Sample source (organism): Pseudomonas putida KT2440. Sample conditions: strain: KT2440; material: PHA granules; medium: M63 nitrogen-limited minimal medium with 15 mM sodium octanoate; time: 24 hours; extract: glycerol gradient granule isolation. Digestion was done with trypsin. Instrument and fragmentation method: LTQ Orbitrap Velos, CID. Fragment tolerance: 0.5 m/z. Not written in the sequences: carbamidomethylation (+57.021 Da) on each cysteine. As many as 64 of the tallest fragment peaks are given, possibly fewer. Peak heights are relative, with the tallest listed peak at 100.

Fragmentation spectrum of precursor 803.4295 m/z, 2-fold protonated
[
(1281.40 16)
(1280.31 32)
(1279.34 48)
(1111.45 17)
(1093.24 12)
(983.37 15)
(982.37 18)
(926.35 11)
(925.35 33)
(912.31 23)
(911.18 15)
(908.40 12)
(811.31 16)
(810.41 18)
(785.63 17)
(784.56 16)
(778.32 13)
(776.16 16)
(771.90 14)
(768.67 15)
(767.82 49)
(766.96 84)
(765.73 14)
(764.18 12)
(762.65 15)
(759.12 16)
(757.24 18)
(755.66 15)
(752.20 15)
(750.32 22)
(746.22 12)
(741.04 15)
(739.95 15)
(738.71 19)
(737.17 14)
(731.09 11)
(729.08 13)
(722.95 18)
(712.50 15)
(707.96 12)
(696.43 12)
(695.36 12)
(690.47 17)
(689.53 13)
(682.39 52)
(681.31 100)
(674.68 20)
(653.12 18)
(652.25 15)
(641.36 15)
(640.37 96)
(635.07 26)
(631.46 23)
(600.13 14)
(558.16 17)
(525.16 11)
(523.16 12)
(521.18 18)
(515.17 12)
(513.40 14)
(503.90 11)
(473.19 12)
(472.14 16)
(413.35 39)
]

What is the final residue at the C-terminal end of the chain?
R = arginine.

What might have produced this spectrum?
LGGVPAEATEPAPVAAR
ID confidence: 0.99

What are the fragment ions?
y13^2 at 640.37; y7 at 681.31; y7 M+1 at 682.39; b8 at 695.36; b9-H2O at 778.32; y8 at 810.41; b10 at 925.35; b10 M+1 at 926.35; y10 at 982.37; y11 at 1111.45

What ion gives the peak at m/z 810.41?
m/z 810.41 corresponds to y8, i.e. the last 8 residues (EPAPVAAR), charge 1+.

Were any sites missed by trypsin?
Zero.